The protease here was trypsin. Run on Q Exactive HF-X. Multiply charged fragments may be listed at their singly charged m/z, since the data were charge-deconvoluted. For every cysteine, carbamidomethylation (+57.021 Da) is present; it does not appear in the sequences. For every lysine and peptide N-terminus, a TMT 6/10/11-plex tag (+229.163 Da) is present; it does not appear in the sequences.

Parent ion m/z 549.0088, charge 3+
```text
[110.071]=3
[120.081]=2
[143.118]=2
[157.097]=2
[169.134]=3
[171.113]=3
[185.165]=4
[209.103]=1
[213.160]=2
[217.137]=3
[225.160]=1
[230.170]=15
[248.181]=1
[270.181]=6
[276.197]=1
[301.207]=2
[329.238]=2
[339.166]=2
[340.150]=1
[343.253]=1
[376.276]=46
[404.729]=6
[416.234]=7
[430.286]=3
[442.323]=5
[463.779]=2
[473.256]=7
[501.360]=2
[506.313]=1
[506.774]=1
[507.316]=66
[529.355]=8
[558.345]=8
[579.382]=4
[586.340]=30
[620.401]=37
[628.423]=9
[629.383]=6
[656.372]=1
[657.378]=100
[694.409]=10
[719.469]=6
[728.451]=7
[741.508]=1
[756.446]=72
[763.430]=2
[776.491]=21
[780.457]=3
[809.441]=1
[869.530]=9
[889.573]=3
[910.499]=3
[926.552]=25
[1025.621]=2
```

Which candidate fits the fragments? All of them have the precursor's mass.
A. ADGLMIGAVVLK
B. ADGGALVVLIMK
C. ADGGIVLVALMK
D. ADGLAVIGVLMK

Option D. b and y ions matched: 5 for A, 7 for B, 7 for C and 15 for D.

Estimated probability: 0.99
Ions assigned: int(GL-CO) at 143.118, int(GV) at 157.097, int(GL) at 171.113, int(VI-CO) at 185.165, int(VI) at 213.160, tag ion at 230.170, int(VIG) at 270.181, b1 at 301.207, y1 at 376.276, b2 at 416.234, b3 at 473.256, y2 at 507.316, a4 at 558.345, b4 at 586.340, y3 at 620.401, a5 at 629.383, b5 at 657.378, y4 at 719.469, a6 at 728.451, b6 at 756.446, y5 at 776.491, b7 at 869.530, y6 at 889.573, b8 at 926.552, b9 at 1025.621